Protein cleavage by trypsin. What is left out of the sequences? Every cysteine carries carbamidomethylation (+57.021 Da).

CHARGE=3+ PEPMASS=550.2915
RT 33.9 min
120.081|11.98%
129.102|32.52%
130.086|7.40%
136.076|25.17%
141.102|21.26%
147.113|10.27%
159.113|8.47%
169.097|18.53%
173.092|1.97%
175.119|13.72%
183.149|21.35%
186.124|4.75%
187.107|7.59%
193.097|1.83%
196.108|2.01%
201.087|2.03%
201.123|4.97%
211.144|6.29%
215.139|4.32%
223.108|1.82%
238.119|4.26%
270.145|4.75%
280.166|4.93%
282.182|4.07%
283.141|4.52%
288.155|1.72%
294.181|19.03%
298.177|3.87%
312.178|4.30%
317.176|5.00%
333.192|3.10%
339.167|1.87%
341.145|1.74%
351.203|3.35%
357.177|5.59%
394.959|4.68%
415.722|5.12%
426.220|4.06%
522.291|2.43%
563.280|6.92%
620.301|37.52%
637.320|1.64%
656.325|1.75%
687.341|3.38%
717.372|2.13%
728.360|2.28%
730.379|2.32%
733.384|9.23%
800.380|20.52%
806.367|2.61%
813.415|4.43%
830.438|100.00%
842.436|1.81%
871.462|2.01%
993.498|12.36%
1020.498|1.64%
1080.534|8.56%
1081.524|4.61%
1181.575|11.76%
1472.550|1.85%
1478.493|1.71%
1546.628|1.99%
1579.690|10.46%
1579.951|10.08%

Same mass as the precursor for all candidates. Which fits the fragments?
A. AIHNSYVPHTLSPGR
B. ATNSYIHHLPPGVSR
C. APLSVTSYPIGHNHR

C, sequence APLSVTSYPIGHNHR.

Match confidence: confident, 99%
Matched peaks: {"175.119": "y(1)", "312.178": "y(2)", "426.220": "y(3)", "563.280": "y(4)", "620.301": "y(5)", "733.384": "y(6)", "830.438": "y(7)", "415.722": "y(7)++", "993.498": "y(8)", "1080.534": "y(9)", "1181.575": "y(10)", "169.097": "b(2)", "282.182": "b(3)", "813.415": "y(7)-NH3", "351.203": "b(4)-H2O", "141.102": "a(2)", "159.113": "int SV-CO", "183.149": "int PL-CO", "187.107": "int SV", "201.123": "int LS", "211.144": "int PL", "270.145": "int SVT-H2O", "280.166": "int PLS-H2O", "288.155": "int SVT", "298.177": "int PLS", "656.325": "int PIGHNH", "136.076": "immonium Y"}
Likely co-fragmented peptide: NGKYDLDFK [z=2] - y(1) 147.113, y(2) 294.181, y(4) 522.291, y(5) 637.320, y(6) 800.380, b(7) 806.367